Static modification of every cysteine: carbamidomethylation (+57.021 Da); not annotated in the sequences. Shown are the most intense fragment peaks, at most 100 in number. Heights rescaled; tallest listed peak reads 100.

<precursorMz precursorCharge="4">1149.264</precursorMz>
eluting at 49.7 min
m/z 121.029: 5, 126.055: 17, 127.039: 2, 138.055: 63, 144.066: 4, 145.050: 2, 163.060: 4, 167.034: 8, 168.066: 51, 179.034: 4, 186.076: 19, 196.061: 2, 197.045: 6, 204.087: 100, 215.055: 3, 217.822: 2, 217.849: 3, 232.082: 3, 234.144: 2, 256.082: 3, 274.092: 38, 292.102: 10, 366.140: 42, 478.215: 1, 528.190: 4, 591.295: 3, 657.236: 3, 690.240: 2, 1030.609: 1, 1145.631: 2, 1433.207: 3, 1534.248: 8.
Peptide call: no confident match
Measured neutral mass: 4593.027 Da

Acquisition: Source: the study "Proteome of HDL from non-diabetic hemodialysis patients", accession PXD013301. The specimen is from Homo sapiens. The study characterises the protein composition of HDL particles isolated from plasma of non-diabetic hemodialysis patients and compares it with HDL from healthy potential kidney donors. Label-free quantification identifies HDL proteins that are more or less abundant in hemodialysis patients. The proteins underwent trypsin digestion. Tandem mass spectra were obtained on Q Exactive.